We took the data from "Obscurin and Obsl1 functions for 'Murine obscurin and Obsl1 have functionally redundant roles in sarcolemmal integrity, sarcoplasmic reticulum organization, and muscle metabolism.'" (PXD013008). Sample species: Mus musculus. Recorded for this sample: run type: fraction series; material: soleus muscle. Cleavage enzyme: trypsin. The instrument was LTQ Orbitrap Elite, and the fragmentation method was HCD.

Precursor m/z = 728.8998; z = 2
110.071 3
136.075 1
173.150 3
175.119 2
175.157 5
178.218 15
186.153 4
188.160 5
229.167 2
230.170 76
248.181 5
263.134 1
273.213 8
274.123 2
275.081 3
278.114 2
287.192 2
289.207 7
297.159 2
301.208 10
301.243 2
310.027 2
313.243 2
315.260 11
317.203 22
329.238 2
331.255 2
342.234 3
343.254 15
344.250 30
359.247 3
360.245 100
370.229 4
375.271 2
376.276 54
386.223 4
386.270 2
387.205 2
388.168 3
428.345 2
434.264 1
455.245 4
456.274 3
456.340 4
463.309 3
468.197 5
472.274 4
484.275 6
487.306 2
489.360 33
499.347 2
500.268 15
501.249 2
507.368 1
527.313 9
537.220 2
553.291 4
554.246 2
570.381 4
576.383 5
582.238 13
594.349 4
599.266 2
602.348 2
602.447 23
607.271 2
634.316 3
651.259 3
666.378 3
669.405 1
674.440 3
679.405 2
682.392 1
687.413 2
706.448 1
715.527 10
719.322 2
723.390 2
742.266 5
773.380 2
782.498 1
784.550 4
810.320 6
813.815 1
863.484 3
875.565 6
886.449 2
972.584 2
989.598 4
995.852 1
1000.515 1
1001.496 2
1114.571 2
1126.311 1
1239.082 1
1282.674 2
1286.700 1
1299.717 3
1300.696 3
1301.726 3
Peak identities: {"376.276": "y1+", "489.360": "y2+", "602.447": "y3+", "715.527": "y4+", "875.565": "y5+", "989.598": "y6+", "317.203": "b1+", "468.197": "b2+", "582.238": "b3+", "742.266": "b4+", "359.247": "y1-NH3+", "972.584": "y6-NH3+", "289.207": "a1+", "554.246": "a3+", "387.205": "internal C(cam)LL", "388.168": "internal NC(cam)L", "501.249": "internal NC(cam)LL", "230.170": "cleaved tag"}
Rank 1: (tmt)-SC(triox)NC(cam)LLLK(tmt)
Match confidence: very likely, 90%
Alternative assignments: none close
PTMs: a TMT 6/10/11-plex tag on the N-terminus, trioxidation on C2, carbamidomethylation on C4 and a TMT 6/10/11-plex tag on K8; Chemical formula: C55[13C]8H111N13[15N]2O19S2; Monoisotopic mass: 1455.7831 Da; Intensity explained: 40%; Cleavages seen: 7 of 7; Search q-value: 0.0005; Order not fixed by the main ion series: none